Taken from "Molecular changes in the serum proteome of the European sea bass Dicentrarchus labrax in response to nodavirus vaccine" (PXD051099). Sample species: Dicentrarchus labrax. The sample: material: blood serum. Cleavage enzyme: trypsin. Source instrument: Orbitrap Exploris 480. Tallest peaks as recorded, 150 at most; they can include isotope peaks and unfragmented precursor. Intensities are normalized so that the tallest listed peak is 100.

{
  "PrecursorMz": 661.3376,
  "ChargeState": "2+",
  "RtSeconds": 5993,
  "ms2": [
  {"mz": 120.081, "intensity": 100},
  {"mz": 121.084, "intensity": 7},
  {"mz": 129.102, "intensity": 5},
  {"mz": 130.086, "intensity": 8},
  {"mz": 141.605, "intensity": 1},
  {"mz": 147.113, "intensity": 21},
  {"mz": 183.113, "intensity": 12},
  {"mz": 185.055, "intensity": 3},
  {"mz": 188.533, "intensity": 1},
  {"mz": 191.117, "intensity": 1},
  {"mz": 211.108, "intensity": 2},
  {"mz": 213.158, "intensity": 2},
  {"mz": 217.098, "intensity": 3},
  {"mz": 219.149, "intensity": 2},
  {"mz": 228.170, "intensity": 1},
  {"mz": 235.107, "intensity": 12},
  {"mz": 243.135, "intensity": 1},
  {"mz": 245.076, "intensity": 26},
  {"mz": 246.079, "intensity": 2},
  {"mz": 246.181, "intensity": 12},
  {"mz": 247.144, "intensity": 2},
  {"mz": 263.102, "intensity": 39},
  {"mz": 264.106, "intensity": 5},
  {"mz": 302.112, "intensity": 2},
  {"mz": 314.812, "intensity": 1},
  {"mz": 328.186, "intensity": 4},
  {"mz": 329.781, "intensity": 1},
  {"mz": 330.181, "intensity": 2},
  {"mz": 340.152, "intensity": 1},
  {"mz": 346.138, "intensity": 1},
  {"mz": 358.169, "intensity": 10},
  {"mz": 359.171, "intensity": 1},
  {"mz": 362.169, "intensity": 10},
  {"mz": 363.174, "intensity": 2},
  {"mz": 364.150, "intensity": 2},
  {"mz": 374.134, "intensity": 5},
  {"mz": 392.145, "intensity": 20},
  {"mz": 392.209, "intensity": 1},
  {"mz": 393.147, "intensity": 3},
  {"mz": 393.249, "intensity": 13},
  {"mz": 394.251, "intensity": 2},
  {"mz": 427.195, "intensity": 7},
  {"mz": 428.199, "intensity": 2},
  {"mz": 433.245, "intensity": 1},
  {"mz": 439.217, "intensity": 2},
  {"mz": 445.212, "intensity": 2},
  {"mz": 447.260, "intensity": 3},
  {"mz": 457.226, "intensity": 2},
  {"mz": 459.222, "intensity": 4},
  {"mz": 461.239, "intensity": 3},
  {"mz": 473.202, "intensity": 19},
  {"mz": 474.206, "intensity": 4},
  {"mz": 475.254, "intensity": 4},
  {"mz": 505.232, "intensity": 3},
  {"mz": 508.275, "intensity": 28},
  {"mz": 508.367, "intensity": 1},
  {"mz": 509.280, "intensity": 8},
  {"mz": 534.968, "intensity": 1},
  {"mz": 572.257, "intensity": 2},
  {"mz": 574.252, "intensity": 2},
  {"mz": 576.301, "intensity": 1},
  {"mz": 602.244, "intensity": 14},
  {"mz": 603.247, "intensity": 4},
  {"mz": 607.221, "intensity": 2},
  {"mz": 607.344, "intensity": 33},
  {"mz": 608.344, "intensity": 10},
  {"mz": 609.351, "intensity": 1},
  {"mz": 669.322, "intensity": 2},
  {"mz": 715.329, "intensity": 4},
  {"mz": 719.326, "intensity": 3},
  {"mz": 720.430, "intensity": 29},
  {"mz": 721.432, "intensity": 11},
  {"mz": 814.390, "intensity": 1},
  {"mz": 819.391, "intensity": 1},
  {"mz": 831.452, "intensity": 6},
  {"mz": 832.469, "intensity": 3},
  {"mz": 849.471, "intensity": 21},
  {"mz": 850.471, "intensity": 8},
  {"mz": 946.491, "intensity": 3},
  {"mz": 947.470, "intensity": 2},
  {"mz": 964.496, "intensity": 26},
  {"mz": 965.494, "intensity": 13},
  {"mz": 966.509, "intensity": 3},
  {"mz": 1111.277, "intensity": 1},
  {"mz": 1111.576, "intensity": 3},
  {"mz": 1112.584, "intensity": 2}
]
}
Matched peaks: 147.113 [y1], 246.181 [y2], 393.249 [y3], 508.275 [y4], 607.344 [y5], 720.430 [y6], 849.471 [y7], 964.496 [y8], 1111.576 [y9], 211.108 [b2], 473.202 [b4], 602.244 [b5], 715.329 [b6], 814.390 [b7], 129.102 [y1-H2O], 130.086 [y1-NH3], 228.170 [y2-H2O], 831.452 [y7-H2O], 946.491 [y8-H2O], 947.470 [y8-NH3], 183.113 [a2], 330.181 [a3], 574.252 [a5], 213.158 [internal LV], 219.149 [internal VF-CO], 235.107 [internal FD-CO], 243.135 [internal EL], 245.076 [internal DE], 247.144 [internal VF], 263.102 [internal FD], 328.186 [internal LVD], 362.169 [internal VFD], 374.134 [internal FDE-H2O], 392.145 [internal FDE], 457.226 [internal DELV], 461.239 [internal VDFV], 475.254 [internal LVDF], 505.232 [internal FDEL], 120.081 [imm F], 121.084 [imm F+i], 246.079 [internal DE+i], 264.106 [internal FD+i], 363.174 [internal VFD+i], 393.147 [internal FDE+i], 394.251 [y3+i], 474.206 [b4+i], 509.280 [y4+i], 603.247 [b5+i], 608.344 [y5+i], 609.351 [y5+2i], 721.432 [y6+i], 850.471 [y7+i], 965.494 [y8+i], 1112.584 [y9+i]
Interpretation: (-17.03)-QVFDELVDFVK
How sure: secure, 99%
Other possibilities: none found
Elemental formula: C63H92N12O19; Matched intensity: 89%; Protein match: Vitellogenin domain-containing protein (apobb.1, A0A8C4GX89); Residues: 3675-3685; Observed mass: 1320.661 Da